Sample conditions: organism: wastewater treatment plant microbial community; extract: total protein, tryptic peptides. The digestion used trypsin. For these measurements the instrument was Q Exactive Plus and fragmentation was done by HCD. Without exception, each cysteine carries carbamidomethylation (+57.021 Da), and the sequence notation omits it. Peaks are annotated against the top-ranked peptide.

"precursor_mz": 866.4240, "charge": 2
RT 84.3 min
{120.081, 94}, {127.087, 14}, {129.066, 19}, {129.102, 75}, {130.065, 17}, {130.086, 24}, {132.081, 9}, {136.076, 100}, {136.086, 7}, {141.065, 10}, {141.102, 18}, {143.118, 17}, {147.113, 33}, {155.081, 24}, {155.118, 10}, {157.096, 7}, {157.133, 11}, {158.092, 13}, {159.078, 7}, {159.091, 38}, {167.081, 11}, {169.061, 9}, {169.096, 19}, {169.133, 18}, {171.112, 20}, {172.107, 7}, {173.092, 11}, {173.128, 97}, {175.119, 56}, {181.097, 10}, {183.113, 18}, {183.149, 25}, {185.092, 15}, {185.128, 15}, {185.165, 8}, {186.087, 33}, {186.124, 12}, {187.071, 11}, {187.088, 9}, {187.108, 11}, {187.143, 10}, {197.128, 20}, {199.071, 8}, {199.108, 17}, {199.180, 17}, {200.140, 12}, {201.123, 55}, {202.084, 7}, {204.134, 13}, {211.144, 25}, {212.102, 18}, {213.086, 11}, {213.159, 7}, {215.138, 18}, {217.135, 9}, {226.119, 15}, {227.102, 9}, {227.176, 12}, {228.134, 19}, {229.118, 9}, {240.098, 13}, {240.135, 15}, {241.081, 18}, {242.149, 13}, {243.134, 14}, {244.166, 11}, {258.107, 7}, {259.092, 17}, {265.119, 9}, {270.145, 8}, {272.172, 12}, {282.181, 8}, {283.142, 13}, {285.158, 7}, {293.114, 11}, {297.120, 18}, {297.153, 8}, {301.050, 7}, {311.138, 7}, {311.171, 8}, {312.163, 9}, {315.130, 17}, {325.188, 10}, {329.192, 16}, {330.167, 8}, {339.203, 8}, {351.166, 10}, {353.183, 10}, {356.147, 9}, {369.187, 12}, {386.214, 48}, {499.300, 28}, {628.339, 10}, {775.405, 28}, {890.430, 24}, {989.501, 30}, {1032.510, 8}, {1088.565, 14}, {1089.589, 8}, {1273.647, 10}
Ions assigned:
y1 +R: 175.119
y3 +PG: 329.192
y4 +G: 386.214
y5 +I: 499.300
y6 +E: 628.339
y7 +F: 775.405
y8 +D: 890.430
y9 +V: 989.501
y10 +V: 1088.565
y12 +GQ: 1273.647
b2 +SL: 201.123
b3 +E: 330.167
y1-17: 158.092
y3-17: 312.163
y4-17: 369.187
b2-18: 183.113
a2: 173.128
int(GPG): 212.102
int(EGQ-18): 297.120
int(EGQ): 315.130
int(IGPG): 325.188
immonium F: 120.081
Leading candidate: SLEEGQVVDFEIGPGR
Match confidence: 0.90
PTMs: none
Calculated mass: 1730.8475 Da
Precursor mass error: -8.1 ppm
Share of listed intensity explained: 35%
Cleavages seen: 12 of 15
Neutral mass: 1730.833 Da
Order not shown by the fragments: S1-L2, G5-Q6, P14-G15